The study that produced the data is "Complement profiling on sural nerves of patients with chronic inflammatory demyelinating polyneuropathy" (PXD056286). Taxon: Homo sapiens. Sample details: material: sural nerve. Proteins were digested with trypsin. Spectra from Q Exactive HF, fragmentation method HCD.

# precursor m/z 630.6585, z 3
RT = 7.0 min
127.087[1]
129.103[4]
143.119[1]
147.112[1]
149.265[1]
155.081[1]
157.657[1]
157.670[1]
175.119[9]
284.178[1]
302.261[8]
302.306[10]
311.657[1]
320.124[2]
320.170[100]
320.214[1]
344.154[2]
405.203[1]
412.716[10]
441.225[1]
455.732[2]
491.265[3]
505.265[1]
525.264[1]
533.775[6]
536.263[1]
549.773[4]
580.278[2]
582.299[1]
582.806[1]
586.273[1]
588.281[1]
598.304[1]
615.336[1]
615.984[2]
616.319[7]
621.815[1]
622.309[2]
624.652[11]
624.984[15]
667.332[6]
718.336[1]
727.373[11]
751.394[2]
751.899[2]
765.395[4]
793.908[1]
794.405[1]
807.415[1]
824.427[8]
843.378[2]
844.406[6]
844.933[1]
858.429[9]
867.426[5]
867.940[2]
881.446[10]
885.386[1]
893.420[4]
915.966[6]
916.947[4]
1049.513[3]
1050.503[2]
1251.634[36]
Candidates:
* RGPRGDP[Oxidation]GTVGPP[Oxidation]GPVGER: 75%
Neutral mass: 1888.954 Da
Marked peaks: [(320.17, "b6++"), (1251.63, "y13"), (624.98, "precursor-NH3+++"), (727.37, "y7"), (624.65, "precursor-H2O+++"), (881.45, "y9"), (412.72, "y8++"), (858.43, "b18++"), (175.12, "y1"), (824.43, "y8"), (533.78, "b11++"), (667.33, "b14++"), (867.43, "y18++"), (765.40, "b16++"), (893.42, "b9-NH3"), (1049.51, "b11-NH3"), (622.31, "b6-NH3"), (344.15, "y3-NH3"), (455.73, "b9++"), (582.81, "b12++ isotope"), (794.41, "b17++ isotope"), (405.20, "b8++"), (525.26, "b11-NH3++"), (505.27, "b10++"), (311.66, "b6-NH3++"), (441.23, "y9++"), (793.91, "b17++"), (155.08, "int GP"), (582.30, "b12++"), (127.09, "int GP-CO")]